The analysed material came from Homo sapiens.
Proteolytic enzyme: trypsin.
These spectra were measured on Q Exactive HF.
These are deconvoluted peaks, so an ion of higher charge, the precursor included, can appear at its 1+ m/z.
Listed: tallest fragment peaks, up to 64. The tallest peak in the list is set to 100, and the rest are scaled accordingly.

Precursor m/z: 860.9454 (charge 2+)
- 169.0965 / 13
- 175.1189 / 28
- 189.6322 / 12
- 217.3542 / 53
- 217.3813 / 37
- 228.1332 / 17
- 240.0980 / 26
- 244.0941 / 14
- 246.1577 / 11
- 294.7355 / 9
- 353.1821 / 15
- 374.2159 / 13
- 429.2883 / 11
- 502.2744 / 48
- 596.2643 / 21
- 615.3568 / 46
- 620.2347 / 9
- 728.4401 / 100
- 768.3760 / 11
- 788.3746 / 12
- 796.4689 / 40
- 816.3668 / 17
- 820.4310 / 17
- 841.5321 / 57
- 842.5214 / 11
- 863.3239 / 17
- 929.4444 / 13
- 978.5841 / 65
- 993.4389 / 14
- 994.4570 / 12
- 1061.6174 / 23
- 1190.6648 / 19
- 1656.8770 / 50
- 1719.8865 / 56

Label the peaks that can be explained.
175.1189 = y1+, 246.1577 = y2+, 374.2159 = y3+, 502.2744 = y4+, 615.3568 = y5+, 728.4401 = y6+, 841.5321 = y7+, 978.5841 = y8+, 240.0980 = b2+, 353.1821 = b3+, 596.2643 = b5+, 993.4389 = b8+, 1061.6174 = y9-CH4SO+, 1190.6648 = y10-CH4SO+, 816.3668 = b7-CH4SO+, 863.3239 = b7-NH3+, 929.4444 = b8-CH4SO+, 228.1332 = internal IN, 244.0941 = internal NE

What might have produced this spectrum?
1. [Gln->pyro-Glu]-QQINEM[Oxidation]HLLIQQAR: secure, 99%